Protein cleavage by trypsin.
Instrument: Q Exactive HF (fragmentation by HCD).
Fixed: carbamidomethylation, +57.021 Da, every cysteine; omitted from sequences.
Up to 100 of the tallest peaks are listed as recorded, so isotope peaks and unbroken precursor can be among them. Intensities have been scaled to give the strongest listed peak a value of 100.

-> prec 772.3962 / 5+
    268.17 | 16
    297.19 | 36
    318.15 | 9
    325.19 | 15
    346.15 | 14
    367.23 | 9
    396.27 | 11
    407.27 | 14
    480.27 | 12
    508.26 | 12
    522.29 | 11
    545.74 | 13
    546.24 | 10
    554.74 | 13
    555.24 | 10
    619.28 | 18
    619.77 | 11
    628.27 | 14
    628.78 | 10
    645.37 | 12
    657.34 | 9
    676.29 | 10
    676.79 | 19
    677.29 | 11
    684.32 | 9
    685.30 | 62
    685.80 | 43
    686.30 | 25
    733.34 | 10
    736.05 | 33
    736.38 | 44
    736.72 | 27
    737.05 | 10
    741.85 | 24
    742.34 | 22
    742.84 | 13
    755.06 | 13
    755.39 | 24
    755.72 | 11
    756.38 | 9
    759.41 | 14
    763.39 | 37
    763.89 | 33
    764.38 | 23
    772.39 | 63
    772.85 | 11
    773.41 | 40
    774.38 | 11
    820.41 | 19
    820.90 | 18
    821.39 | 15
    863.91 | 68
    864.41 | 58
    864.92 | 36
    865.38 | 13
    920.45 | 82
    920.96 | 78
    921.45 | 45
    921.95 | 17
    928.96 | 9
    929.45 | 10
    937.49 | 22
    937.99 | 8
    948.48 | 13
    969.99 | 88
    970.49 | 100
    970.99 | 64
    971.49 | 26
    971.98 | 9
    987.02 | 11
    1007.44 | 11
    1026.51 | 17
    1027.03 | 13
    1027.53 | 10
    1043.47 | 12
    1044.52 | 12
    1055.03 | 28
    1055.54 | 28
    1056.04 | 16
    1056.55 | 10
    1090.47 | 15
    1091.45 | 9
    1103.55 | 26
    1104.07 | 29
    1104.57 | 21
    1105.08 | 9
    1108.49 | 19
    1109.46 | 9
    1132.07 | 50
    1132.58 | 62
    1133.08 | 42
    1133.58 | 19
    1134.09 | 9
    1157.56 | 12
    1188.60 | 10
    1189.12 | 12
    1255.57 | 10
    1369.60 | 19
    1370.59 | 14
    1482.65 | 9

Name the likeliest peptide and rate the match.
DPNPM[Oxidation]HIDATFNIIGPGIVLSNPDRPCHQIDLFK
Confidence: 0.99

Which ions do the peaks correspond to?
internal IGP	268.17
internal PGIV	367.23
y3+	407.27
y4+	522.29
b10-H2O++	545.74
b10-H2O++ isotope	546.24
b10++	554.74
b10++ isotope	555.24
b11-H2O++	619.28
b11++	628.27
y10++	657.34
b12-H2O++	676.29
b12-NH3++	676.79
b12-NH3++ isotope	677.29
b12++	685.30
b12++ isotope	685.80
b12++ 2nd isotope	686.30
b13-NH3++	733.34
y19+++	736.05
y19+++ isotope	736.38
y19+++ 2nd isotope	736.72
y19+++ 3rd isotope	737.05
b13++	741.85
y20+++	755.06
y20+++ isotope	755.39
y20+++ 2nd isotope	755.72
y12++	763.39
y12++ isotope	763.89
y13++	820.41
y14++	863.91
y14++ isotope	864.41
y14++ 2nd isotope	864.92
y15++	920.45
y15++ isotope	920.96
y15++ 2nd isotope	921.45
y15++ 3rd isotope	921.95
y16++	969.99
y16++ isotope	970.49
y16++ 2nd isotope	970.99
y16++ 3rd isotope	971.49
b9+	1007.44
y8-NH3+	1043.47
y18++	1055.03
y18++ isotope	1055.54
y18++ 2nd isotope	1056.04
y18++ 3rd isotope	1056.55
b10-H2O+	1090.47
b10-NH3+	1091.45
y19++	1103.55
y19++ isotope	1104.07
y19++ 2nd isotope	1104.57
y19++ 3rd isotope	1105.08
b10+	1108.49
y20++	1132.07
y9+	1157.56
y21++	1188.60
b12+	1369.60
b13+	1482.65

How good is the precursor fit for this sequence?
Compared with the calculated m/z (772.3879), the error amounts to +10.8 ppm.

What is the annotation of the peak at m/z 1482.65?
m/z: 1482.65 | Ion: b13+ | Description: the first 13 residues (DPNPMHIDATFNI), charge 1+

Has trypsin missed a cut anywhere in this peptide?
It has none.